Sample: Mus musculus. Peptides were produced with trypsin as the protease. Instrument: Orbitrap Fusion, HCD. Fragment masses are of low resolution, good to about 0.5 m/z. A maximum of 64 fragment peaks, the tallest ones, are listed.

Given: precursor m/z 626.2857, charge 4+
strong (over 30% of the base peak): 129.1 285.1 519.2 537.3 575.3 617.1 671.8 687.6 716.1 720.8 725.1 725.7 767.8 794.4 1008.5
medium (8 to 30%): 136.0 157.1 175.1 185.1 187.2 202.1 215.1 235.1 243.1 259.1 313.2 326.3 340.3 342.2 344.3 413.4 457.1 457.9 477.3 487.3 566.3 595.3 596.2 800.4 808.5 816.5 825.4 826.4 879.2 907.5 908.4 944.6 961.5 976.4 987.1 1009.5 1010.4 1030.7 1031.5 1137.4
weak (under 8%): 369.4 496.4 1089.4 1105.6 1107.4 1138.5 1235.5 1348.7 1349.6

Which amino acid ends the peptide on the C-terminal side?
R = arginine.

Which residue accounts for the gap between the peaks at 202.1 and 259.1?
It works out to 57.0, which fits glycine (G) (residue mass 57.0).

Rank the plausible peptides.
* SNGALSSEEREEEMKQMEVYR, 99%

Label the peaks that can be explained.
687.6 (y16 3+), 767.8 (y19 3+), 671.8 (y10 2+), 725.1 (y17 3+), 617.1 (b7), 825.4 (y6), 1030.7 (y16 2+), 175.1 (y1), 202.1 (b2), 259.1 (b3), 566.3 (y4), 313.2 (b4-NH3), 136.0 (immonium Y), 157.1 (y1-H2O), 185.1 (b2-NH3), 477.3 (y7 2+), 987.1 (y15 2+), 826.4 (y6 isotope), 879.2 (y13 2+), 413.4 (y6 2+)

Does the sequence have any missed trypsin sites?
The sequence shows 2: after R10 and K15.